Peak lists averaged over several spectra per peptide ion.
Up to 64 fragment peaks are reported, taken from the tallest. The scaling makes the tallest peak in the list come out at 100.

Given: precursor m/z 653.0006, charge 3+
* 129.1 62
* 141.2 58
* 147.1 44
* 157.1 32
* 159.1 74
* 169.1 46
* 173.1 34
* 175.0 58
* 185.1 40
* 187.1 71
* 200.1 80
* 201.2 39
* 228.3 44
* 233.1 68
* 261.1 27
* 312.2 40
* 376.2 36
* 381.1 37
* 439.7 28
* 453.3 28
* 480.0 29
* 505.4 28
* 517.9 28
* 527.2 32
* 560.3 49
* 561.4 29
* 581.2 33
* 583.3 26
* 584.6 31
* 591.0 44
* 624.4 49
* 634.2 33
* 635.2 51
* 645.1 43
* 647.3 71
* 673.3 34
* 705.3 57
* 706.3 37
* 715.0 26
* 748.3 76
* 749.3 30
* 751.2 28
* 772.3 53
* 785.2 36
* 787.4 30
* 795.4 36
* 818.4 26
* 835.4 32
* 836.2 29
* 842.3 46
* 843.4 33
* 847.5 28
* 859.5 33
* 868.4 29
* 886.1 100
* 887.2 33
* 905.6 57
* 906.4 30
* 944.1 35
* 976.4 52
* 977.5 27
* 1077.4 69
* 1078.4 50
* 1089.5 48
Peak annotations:
ion	m/z
y1	147.1
y3	376.2
y4	505.4
y5	634.2
y6	705.3
y7	818.4
y8	905.6
y8^2	453.3
y9	976.4
y10	1089.5
y14^2	785.2
y15^2	835.4
y16^2	886.1
b2	187.1
b8	868.4
b10^2	527.2
b16^2	842.3
b7-18	751.2
a2	159.1
b10-18^2 or y14-18^3	517.9
prec-18^3	647.3
y8 M+1	906.4
y9 M+1	977.5
Candidates: {"ADTTNEHVLASLAEETKK": "99%"}
Elemental formula: C82H137N23O32; Calculated mass: 1955.9800 Da; Matched intensity: 37%

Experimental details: The sample was prepared from Zea mays. MS/MS fragmentation: HCD. Fragment m/z values are accurate only to about 0.5.